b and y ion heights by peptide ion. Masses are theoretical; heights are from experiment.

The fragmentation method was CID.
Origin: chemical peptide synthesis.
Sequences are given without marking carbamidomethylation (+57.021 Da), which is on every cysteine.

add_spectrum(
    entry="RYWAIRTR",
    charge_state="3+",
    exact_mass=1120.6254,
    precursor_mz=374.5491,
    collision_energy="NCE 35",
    data=[(175.119, 195, "y(1)"), (216.638, 26, "y(3)^2"), (253.629, 55, "b(3)^2"), (273.180, 62, "y(4)^2"), (276.167, 210, "y(2)"), (289.148, 13, "b(4)^2"), (308.698, 44, "y(5)^2"), (320.172, 101, "b(2)"), (345.690, 13, "b(5)^2"), (401.738, 318, "y(6)^2"), (423.740, 214, "b(6)^2"), (432.268, 90, "y(3)"), (474.264, 57, "b(7)^2"), (483.269, 999, "y(7)^2"), (506.251, 144, "b(3)"), (545.352, 33, "y(4)"), (577.288, 412, "b(4)"), (616.389, 19, "y(5)"), (690.372, 48, "b(5)"), (802.468, 15, "y(6)"), (846.473, 1, "b(6)")]
)

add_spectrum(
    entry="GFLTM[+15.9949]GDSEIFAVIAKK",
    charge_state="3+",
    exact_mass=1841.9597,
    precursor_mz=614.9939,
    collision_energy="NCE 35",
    data=[(205.097, 52, "b(2)"), (230.168, 2, "y(4)^2"), (275.208, 1, "y(2)"), (315.221, 4, "y(6)^2"), (318.181, 68, "b(3)"), (346.245, 4, "y(3)"), (388.755, 13, "y(7)^2"), (419.229, 46, "b(4)"), (445.297, 3, "y(8)^2"), (459.329, 13, "y(4)"), (509.818, 65, "y(9)^2"), (553.334, 17, "y(10)^2"), (558.397, 15, "y(5)"), (566.264, 34, "b(5)"), (610.848, 1, "y(11)^2"), (623.286, 2, "b(6)"), (629.434, 14, "y(6)"), (639.359, 135, "y(12)^2"), (712.876, 305, "y(13)^2"), (738.313, 3, "b(7)"), (763.400, 999, "y(14)^2"), (776.503, 18, "y(7)"), (819.942, 550, "y(15)^2"), (825.345, 1, "b(8)"), (889.587, 2, "y(8)"), (893.476, 1, "y(16)^2"), (954.387, 2, "b(9)"), (1018.630, 1, "y(9)"), (1067.471, 2, "b(10)"), (1105.662, 2, "y(10)"), (1277.710, 1, "y(12)"), (1285.577, 1, "b(12)"), (1497.729, 1, "b(14)")]
)

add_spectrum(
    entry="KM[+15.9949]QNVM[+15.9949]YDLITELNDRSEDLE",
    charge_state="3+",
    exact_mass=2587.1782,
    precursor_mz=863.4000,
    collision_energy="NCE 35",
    data=[(261.145, 27, "y(2)"), (276.138, 7, "b(2)"), (309.157, 1, "b(5)^2"), (376.171, 25, "y(3)"), (404.196, 4, "b(3)"), (432.191, 10, "y(7)^2"), (464.207, 6, "b(7)^2"), (489.212, 14, "y(8)^2"), (505.214, 28, "y(4)"), (518.239, 11, "b(4)"), (521.720, 10, "b(8)^2"), (578.262, 32, "b(9)^2"), (592.246, 55, "y(5)"), (617.308, 52, "b(5)"), (634.804, 69, "b(10)^2"), (685.328, 54, "b(11)^2"), (717.341, 63, "y(12)^2"), (748.347, 77, "y(6)"), (749.849, 107, "b(12)^2"), (764.343, 62, "b(6)"), (806.391, 144, "b(13)^2"), (831.397, 145, "y(14)^2"), (920.926, 21, "b(15)^2"), (927.406, 20, "b(7)"), (977.417, 91, "y(8)"), (986.446, 13, "y(16)^2"), (998.977, 312, "b(16)^2"), (1042.433, 157, "b(8)"), (1042.493, 157, "b(17)^2"), (1090.501, 63, "y(9)"), (1107.014, 350, "b(18)^2"), (1155.517, 72, "b(9)"), (1157.031, 105, "y(19)^2"), (1164.528, 999, "b(19)^2"), (1219.544, 18, "y(10)"), (1221.070, 426, "b(20)^2"), (1230.549, 83, "y(20)^2"), (1268.601, 45, "b(10)"), (1320.591, 41, "y(11)"), (1369.649, 12, "b(11)"), (1433.675, 5, "y(12)"), (1498.692, 4, "b(12)"), (1546.760, 1, "y(13)")]
)

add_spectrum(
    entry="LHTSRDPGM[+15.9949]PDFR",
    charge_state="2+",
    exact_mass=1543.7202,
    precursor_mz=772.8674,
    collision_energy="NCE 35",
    data=[(251.150, 11, "b(2)"), (322.187, 522, "y(2)"), (352.198, 5, "b(3)"), (404.209, 10, "b(7)^2"), (418.192, 4, "y(7)^2"), (437.214, 2, "y(3)"), (439.230, 2, "b(4)"), (534.267, 24, "y(4)"), (595.331, 26, "b(5)"), (597.272, 13, "y(10)^2"), (612.277, 5, "b(11)^2"), (647.796, 13, "y(11)^2"), (681.302, 12, "y(5)"), (710.358, 999, "b(6)"), (716.325, 18, "y(12)^2"), (738.324, 28, "y(6)"), (807.411, 10, "b(7)"), (835.377, 653, "y(7)"), (864.432, 6, "b(8)"), (950.404, 14, "y(8)"), (1011.468, 28, "b(9)"), (1106.505, 5, "y(9)"), (1108.520, 1, "b(10)"), (1193.537, 2, "y(10)"), (1223.547, 390, "b(11)"), (1370.616, 14, "b(12)")]
)

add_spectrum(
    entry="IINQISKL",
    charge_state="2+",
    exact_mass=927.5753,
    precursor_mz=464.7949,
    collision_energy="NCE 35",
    data=[(132.102, 5, "y(1)"), (227.175, 260, "b(2)"), (260.197, 148, "y(2)"), (294.689, 3, "y(5)^2"), (341.218, 45, "b(3)"), (347.229, 175, "y(3)"), (351.711, 32, "y(6)^2"), (399.248, 237, "b(7)^2"), (408.253, 33, "y(7)^2"), (460.313, 1, "y(4)"), (469.277, 75, "b(4)"), (582.361, 211, "b(5)"), (588.372, 70, "y(5)"), (669.393, 176, "b(6)"), (702.414, 999, "y(6)"), (797.488, 250, "b(7)"), (815.499, 76, "y(7)")]
)

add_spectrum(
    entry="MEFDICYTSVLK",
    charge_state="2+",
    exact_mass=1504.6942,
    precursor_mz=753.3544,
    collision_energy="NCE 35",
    data=[(260.197, 121, "y(2)"), (261.090, 161, "b(2)"), (359.265, 57, "y(3)"), (408.159, 90, "b(3)"), (435.723, 16, "y(7)^2"), (446.297, 156, "y(4)"), (492.265, 35, "y(8)^2"), (523.186, 212, "b(4)"), (547.345, 186, "y(5)"), (623.313, 361, "y(10)^2"), (636.270, 374, "b(5)"), (687.834, 51, "y(11)^2"), (710.408, 448, "y(6)"), (796.300, 121, "b(6)"), (870.439, 999, "y(7)"), (959.364, 118, "b(7)"), (983.523, 300, "y(8)"), (1060.411, 102, "b(8)"), (1098.550, 323, "y(9)"), (1147.443, 45, "b(9)"), (1245.618, 530, "y(10)"), (1246.512, 378, "b(10)"), (1359.596, 99, "b(11)"), (1374.661, 34, "y(11)")]
)

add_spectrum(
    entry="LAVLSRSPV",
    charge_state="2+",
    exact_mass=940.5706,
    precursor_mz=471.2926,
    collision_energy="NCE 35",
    data=[(185.128, 256, "b(2)"), (215.139, 138, "y(2)"), (273.156, 2, "y(5)^2"), (284.197, 428, "b(3)"), (302.171, 68, "y(3)"), (320.711, 6, "b(6)^2"), (329.698, 20, "y(6)^2"), (364.227, 7, "b(7)^2"), (379.232, 575, "y(7)^2"), (397.281, 299, "b(4)"), (412.753, 94, "b(8)^2"), (414.751, 37, "y(8)^2"), (458.272, 149, "y(4)"), (484.313, 47, "b(5)"), (545.304, 999, "y(5)"), (640.414, 95, "b(6)"), (658.388, 648, "y(6)"), (727.446, 183, "b(7)"), (757.457, 401, "y(7)"), (824.499, 11, "b(8)"), (828.494, 33, "y(8)")]
)

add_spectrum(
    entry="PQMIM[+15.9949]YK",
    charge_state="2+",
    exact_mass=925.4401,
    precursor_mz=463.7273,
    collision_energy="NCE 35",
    data=[(147.113, 16, "y(1)"), (226.119, 412, "b(2)"), (285.651, 2, "y(4)^2"), (310.176, 60, "y(2)"), (351.172, 4, "y(5)^2"), (357.159, 112, "b(3)"), (415.201, 20, "y(6)^2"), (457.212, 83, "y(3)"), (470.243, 12, "b(4)"), (570.296, 203, "y(4)"), (617.279, 49, "b(5)"), (701.336, 999, "y(5)"), (780.342, 57, "b(6)"), (829.395, 188, "y(6)")]
)

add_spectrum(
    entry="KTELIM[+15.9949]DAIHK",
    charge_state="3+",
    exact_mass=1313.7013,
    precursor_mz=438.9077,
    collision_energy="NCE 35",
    data=[(142.589, 1, "y(2)^2"), (147.113, 61, "y(1)"), (180.100, 5, "b(3)^2"), (199.132, 14, "y(3)^2"), (230.150, 13, "b(2)"), (234.650, 97, "y(4)^2"), (284.172, 78, "y(2)"), (292.164, 44, "y(5)^2"), (293.184, 19, "b(5)^2"), (359.193, 52, "b(3)"), (365.681, 292, "y(6)^2"), (366.702, 114, "b(6)^2"), (397.256, 158, "y(3)"), (422.223, 64, "y(7)^2"), (424.215, 35, "b(7)^2"), (459.734, 19, "b(8)^2"), (468.293, 101, "y(4)"), (472.277, 226, "b(4)"), (478.765, 86, "y(8)^2"), (516.276, 1, "b(9)^2"), (543.287, 150, "y(9)^2"), (583.320, 421, "y(5)"), (584.805, 298, "b(10)^2"), (585.361, 479, "b(5)"), (593.810, 999, "y(10)^2"), (730.355, 235, "y(6)"), (732.396, 39, "b(6)"), (843.439, 22, "y(7)"), (847.423, 52, "b(7)"), (918.460, 15, "b(8)"), (956.523, 12, "y(8)"), (1031.544, 17, "b(9)")]
)

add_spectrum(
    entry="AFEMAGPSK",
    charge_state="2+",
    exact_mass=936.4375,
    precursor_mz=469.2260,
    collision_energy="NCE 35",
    data=[(147.113, 8, "y(1)"), (219.113, 352, "b(2)"), (230.132, 1, "y(5)^2"), (234.145, 8, "y(2)"), (331.198, 71, "y(3)"), (348.155, 151, "b(3)"), (360.173, 30, "y(7)^2"), (388.219, 355, "y(4)"), (433.707, 108, "y(8)^2"), (459.256, 217, "y(5)"), (479.196, 43, "b(4)"), (550.233, 208, "b(5)"), (590.297, 377, "y(6)"), (607.254, 48, "b(6)"), (704.307, 7, "b(7)"), (719.339, 999, "y(7)"), (791.339, 31, "b(8)"), (866.408, 12, "y(8)")]
)